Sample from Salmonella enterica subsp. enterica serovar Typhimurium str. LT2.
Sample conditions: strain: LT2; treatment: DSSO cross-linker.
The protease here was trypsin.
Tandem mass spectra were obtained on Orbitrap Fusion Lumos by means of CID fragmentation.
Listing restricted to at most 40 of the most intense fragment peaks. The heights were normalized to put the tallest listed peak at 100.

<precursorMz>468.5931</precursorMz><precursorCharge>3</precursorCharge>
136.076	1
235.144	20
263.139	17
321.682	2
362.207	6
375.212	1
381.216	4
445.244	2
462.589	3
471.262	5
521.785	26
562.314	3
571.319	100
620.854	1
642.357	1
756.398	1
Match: YVVTGKNPQELR
Match confidence: 99%
Mods: none | Mass error: +0.4 ppm | Cleavages seen: 6 of 11 | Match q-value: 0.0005
Assignments: 642.357: y(5), 321.682: y(5)²⁺, 756.398: y(6), 471.262: y(8)²⁺, 521.785: y(9)²⁺, 571.319: y(10)²⁺, 381.216: y(10)³⁺, 620.854: y(11)²⁺, 263.139: b(2), 362.207: b(3), 562.314: y(10)-H2O²⁺, 445.244: b(4)-H2O, 235.144: a(2), 462.589: p-H2O³⁺, 136.076: immonium Y